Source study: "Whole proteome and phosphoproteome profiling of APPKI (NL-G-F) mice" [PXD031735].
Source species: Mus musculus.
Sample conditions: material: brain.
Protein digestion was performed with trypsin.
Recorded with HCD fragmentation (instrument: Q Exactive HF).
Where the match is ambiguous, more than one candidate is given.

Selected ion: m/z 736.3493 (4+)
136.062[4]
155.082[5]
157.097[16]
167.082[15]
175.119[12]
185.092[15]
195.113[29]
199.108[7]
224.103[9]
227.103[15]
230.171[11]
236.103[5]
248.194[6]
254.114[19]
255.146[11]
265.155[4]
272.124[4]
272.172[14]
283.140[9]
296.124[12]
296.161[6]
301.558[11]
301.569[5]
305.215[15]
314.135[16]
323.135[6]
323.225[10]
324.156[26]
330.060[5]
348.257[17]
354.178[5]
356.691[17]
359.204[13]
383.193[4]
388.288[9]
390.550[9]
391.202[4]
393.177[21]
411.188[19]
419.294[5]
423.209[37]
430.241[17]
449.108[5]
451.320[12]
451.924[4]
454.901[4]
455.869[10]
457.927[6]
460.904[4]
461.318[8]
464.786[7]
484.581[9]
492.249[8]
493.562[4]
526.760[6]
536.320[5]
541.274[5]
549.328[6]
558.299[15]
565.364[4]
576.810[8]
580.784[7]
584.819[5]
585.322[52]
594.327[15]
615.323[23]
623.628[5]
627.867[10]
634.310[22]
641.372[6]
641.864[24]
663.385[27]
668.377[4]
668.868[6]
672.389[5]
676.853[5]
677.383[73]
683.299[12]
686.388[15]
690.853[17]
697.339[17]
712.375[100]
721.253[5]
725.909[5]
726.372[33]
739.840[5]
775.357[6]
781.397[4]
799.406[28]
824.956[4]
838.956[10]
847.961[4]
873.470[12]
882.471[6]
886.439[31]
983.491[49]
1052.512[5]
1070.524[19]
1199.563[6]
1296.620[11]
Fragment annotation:
- y1, 175.119
- y2, 272.172
- y3, 359.204
- y4, 430.241
- y5, 558.299
- y6, 615.323
- y7, 712.375
- y7++, 356.691
- y8, 799.406
- y9, 886.439
- y10, 983.491
- y10++, 492.249
- y11, 1070.524
- y12, 1199.563
- y13, 1296.620
- y14++, 697.339
- b1, 461.318
- b8++, 683.299
- b8+++, 455.869
- b9++, 739.840
- b9+++, 493.562
- b10++, 775.357
- y2-NH3, 255.146
- y5-NH3, 541.274
- y8-H2O, 781.397
- y8-H2O++, 391.202
- y11-H2O, 1052.512
- y11-H2O++, 526.760
- b5-H3PO4++, 464.786
- b8-H3PO4++, 634.310
- b9-H3PO4++, 690.853
- b10-H3PO4++, 726.372
- internal PG, 155.082
- internal SP-CO, 157.097
- internal SP-H2O, 167.082
- internal SP, 185.092
- internal PP, 195.113
- internal PE-CO, 199.108
- internal PE, 227.103
- internal SPS-H2O, 254.114
- internal SPS, 272.124
- internal PGQ, 283.140
- internal PES-H2O, 296.124
- internal PES, 314.135
- internal PPE, 324.156
- internal PGQA, 354.178
- internal PPES, 411.188
- intact tag, 305.215
Leading candidate: [TMTpro]-RELS[Phospho]RS[Phospho]GDLAPPESPSSPGQASPR
Certainty: confident, 99%
Monoisotopic mass: 2941.3657 Da | Error: +0.8 ppm | Share of listed intensity explained: 58% | Source protein: Spermatogenesis-associated protein 2-like protein (Spata2l, Q8BNN1) | Location: 313-336 | Taxon: Mus musculus | Precursor neutral mass: 2941.368 Da